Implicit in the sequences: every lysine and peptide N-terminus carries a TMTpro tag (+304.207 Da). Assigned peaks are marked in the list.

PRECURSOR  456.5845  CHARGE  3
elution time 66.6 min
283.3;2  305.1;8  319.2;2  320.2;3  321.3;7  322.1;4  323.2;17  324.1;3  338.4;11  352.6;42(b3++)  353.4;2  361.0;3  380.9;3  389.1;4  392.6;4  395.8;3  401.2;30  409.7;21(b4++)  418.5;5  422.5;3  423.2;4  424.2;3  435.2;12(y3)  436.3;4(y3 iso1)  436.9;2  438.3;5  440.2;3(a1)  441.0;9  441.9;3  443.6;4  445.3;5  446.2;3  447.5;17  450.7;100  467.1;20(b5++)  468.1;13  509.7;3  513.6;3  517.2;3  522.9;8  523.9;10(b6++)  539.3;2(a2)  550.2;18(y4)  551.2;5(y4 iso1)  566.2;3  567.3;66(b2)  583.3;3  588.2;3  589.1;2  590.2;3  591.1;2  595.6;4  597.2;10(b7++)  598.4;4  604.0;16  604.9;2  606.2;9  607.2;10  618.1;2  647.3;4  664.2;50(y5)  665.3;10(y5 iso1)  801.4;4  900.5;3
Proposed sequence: YVHNDIFR
Conf.: secure
Formula: C57[13C]7H95N15[15N]2O16
Explained intensity: 42%
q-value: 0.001
Protein: Ras GTPase-activating protein-binding protein 1 (G3bp1, P97855)
Residues: 125-132
Neutral mass: 1366.732 Da
Specificity: one end was not made by the enzyme

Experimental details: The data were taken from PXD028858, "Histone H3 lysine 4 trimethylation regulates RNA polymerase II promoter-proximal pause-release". The biological material was derived from Mus musculus. Digestion protease: trypsin. Spectra were recorded on Orbitrap Fusion Lumos using CID fragmentation. The fragment scans are low resolution (about ±0.5 m/z).